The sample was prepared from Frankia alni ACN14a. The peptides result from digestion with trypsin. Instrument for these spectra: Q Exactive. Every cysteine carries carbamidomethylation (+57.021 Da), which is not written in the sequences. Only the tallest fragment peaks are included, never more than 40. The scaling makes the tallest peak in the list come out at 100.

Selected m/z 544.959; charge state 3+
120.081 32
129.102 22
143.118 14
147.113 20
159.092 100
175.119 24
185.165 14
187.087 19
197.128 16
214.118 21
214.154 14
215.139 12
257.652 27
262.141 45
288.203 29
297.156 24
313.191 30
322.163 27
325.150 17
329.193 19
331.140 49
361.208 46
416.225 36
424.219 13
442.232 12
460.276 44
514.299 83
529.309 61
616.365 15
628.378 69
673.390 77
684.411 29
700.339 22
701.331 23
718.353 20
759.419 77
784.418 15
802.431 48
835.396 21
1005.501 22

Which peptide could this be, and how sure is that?
QIAFNSGLEGGVVVDK (very strong, 99%)

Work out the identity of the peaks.
147.113 [y1], 262.141 [y2], 361.208 [y3], 460.276 [y4], 616.365 [y6], 673.390 [y7], 802.431 [y8], 313.191 [b3], 718.353 [b7], 129.102 [y1-H2O], 784.418 [y8-H2O], 700.339 [b7-H2O], 701.331 [b7-NH3], 214.154 [a2], 214.118 [int GGV], 120.081 [immonium F]

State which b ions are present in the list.
b3 and b7.

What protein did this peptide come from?
Chaperonin GroEL 4 (groEL4, Q0RB64), residues 451 to 466; number of other genes with the same peptide: 1.

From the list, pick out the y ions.
y1, y2, y3, y4, y6, y7 and y8.